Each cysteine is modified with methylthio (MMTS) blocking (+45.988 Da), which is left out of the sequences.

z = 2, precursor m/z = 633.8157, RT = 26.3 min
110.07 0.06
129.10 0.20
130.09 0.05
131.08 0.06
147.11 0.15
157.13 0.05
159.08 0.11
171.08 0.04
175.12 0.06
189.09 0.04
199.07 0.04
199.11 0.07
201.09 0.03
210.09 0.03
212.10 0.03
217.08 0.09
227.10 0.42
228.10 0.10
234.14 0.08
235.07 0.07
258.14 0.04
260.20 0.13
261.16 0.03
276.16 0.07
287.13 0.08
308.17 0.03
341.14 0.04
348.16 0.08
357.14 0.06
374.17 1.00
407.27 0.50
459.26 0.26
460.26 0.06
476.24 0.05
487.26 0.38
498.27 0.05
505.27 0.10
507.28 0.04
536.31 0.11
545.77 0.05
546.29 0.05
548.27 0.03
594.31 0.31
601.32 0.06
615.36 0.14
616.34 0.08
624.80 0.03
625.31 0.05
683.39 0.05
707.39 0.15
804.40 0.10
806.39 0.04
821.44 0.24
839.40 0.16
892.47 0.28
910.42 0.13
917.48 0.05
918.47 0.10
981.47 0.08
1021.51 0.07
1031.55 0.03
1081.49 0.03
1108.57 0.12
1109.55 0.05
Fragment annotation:
y1 +K: 147.11
y2 +S: 234.14
y5 +SSV: 507.28
y6 +S: 594.31
y7 +I: 707.39
y8 +N: 821.44
y9 +A: 892.47
b2 +AS: 159.08
y1-H2O: 129.10
y1-NH3: 130.09
y11-H2O²⁺: 545.77
b3-H2O: 228.10
b4-H2O: 357.14
a2: 131.08
precursor-H2O²⁺: 624.80
Interpretation: ASSEANISSSVSK [near certain, 99%]
Modifications: none; Formula: C50H87N15O23; Monoisotopic mass: 1265.6099 Da; Precursor error: +5.5 ppm; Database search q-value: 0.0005; Taxon: Rattus norvegicus

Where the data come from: The sample under study is from Rattus norvegicus. Experimental condition: strain: BXH6 recombinant inbred; material: liver; genotype: wild type. Digested with trypsin. Note that the data were acquired on Orbitrap Exploris 480 with HCD fragmentation.